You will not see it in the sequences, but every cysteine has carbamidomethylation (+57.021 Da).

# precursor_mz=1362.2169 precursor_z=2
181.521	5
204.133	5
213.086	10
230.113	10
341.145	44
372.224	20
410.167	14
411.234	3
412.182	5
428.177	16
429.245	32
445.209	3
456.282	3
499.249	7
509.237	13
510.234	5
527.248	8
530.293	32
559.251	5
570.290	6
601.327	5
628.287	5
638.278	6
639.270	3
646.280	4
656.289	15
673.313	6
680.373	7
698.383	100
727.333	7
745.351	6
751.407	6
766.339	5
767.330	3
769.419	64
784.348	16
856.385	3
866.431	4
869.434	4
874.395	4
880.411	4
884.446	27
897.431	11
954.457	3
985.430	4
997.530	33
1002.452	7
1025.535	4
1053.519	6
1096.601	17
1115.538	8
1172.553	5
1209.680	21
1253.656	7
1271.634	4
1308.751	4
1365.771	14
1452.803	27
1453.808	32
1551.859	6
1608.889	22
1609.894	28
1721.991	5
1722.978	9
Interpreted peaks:
204.133	y2+
372.224	y4+
429.245	y5+
530.293	y6+
601.327	y7+
698.383	y8+
769.419	y9+
884.446	y10+
997.530	y11+
1096.601	y12+
1209.680	y13+
1308.751	y14+
1365.771	y15+
1452.803	y16+
1551.859	y17+
1608.889	y18+
1721.991	y19+
559.251	b5+
646.280	b6+
745.351	b7+
874.395	b8+
1002.452	b9+
1115.538	b10+
1172.553	b11+
1271.634	b12+
680.373	y8-H2O+
751.407	y9-H2O+
866.431	y10-H2O+
856.385	b8-H2O+
985.430	b9-NH3+
213.086	PD internal
230.113	ATG internal
341.145	PDQ internal
412.182	APDQ internal
428.177	PDQS internal
527.248	PDQSV internal
656.289	PDQSVE internal
1453.808	y16+ M+1
1609.894	y18+ M+1
Suggested sequence: FAPDQSVEQLGVSGVLVLDAPATGPAGK 99%
Formula: C121H195N31O40
Monoisotopic mass: 2722.4178 Da
Bonds covered: 21 of 27
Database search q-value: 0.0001
From protein: Protease Do-like 1 (KIW84_011471, A0A9D5GUQ2)
Protein positions: 338-365
Protein's organism: Pisum sativum
Observed mass: 2722.419 Da
Order not shown by the fragments: F1-Q5, P25-A26, G27-K28

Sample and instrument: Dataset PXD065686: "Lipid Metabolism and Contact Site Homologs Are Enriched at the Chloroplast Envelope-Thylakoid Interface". Sample from Lathyrus oleraceus. Experimental condition: material: chloroplast membrane fraction; extract: sucrose gradient membrane fraction, in-gel tryptic digest. Peptides were generated by digestion with trypsin. Instrument for these spectra: Orbitrap Eclipse.